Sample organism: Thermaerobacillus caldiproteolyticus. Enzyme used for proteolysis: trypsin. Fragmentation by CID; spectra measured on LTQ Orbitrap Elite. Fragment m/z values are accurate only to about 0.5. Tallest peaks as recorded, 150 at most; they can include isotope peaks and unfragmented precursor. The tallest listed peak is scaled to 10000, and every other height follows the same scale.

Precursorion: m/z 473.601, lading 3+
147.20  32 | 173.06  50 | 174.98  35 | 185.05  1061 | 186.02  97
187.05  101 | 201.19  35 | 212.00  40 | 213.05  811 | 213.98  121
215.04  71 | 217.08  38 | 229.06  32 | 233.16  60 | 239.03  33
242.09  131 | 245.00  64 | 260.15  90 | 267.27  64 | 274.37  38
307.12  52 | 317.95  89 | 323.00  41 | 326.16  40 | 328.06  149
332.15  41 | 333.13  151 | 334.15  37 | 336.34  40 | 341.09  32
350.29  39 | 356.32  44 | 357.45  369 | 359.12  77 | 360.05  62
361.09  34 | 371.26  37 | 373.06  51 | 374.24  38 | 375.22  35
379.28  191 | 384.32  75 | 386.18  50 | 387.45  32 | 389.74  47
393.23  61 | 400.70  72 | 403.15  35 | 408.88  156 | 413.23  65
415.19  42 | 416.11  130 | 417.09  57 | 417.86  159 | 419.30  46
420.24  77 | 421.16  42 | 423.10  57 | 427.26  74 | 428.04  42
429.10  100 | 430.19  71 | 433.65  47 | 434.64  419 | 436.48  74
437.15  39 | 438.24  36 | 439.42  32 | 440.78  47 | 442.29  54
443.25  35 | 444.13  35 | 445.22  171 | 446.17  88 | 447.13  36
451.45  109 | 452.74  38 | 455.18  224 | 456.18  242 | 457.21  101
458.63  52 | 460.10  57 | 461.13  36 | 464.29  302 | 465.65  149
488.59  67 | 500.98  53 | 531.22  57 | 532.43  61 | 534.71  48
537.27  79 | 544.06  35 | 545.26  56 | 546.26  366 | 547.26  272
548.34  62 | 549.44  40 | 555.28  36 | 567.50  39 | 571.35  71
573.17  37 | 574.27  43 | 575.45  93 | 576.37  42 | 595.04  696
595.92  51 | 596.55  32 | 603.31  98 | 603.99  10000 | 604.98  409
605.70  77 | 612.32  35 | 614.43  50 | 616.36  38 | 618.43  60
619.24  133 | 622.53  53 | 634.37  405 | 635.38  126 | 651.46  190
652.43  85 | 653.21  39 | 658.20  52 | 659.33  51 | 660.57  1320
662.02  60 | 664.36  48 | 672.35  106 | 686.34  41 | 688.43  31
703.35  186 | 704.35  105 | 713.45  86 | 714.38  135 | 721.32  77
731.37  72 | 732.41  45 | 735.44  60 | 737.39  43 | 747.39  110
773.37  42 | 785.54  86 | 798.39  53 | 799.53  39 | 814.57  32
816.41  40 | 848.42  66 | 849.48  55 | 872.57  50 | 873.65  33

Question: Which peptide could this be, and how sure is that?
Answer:
#1 VIDDKTLSITWK [99%]

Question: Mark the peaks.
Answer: 603.99 = y10²⁺, 660.57 = y11²⁺, 185.05 = a2, 213.05 = b2, 634.37 = y5, 546.26 = y9²⁺, 635.38 = y5 isotope

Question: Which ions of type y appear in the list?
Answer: y5, y9, y10 and y11.

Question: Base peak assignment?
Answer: The signal at m/z 603.99 is annotated y10²⁺: the last 10 residues (DDKTLSITWK), charge 2+.

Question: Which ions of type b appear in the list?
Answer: b2.